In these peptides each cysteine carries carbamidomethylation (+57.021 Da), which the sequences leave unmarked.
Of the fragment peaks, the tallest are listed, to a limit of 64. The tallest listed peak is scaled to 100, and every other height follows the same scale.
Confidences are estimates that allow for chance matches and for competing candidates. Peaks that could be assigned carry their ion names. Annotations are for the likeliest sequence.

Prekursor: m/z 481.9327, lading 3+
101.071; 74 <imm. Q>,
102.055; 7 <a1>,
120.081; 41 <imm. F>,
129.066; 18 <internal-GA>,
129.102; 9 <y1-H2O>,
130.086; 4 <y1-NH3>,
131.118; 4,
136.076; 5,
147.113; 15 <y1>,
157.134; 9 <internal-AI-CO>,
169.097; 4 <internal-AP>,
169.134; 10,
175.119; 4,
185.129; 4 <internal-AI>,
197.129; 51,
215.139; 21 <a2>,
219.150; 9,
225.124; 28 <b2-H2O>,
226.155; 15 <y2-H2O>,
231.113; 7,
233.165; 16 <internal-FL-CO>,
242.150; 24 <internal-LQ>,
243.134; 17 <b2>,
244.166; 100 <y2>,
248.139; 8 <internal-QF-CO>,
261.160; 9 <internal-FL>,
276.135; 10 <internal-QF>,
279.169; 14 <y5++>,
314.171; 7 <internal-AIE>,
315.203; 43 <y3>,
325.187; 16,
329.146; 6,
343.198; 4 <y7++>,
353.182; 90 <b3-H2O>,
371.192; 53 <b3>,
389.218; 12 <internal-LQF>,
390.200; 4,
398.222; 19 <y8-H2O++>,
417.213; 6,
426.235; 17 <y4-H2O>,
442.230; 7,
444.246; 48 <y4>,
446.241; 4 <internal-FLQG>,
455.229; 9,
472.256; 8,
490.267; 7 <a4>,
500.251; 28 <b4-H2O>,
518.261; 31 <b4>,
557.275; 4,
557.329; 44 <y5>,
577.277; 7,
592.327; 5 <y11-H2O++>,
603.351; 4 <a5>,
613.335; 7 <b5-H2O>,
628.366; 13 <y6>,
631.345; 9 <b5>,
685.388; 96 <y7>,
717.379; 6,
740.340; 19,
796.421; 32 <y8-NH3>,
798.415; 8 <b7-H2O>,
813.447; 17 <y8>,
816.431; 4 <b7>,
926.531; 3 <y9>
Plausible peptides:
  ELQFLQGAIEAPK, probability 0.99
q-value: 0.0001; Source protein: Phosphoglycerate kinase (pgk, P74421); Organism: Synechocystis sp.; Observed mass: 1442.776 Da; Order taken from the database: E1-L2

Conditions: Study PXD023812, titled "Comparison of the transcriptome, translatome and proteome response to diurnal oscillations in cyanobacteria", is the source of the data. Species: Synechocystis sp. PCC 6803 substr. GT-I. Sample conditions: strain: PCC 6803 substrain GT-I; material: cells; medium: BG-11; setting: turbidostat photobioreactor, artificial day-night light regime, 7% CO2. Protease for the digest: trypsin. The measurements used Q Exactive HF as the mass spectrometer and HCD for fragmentation.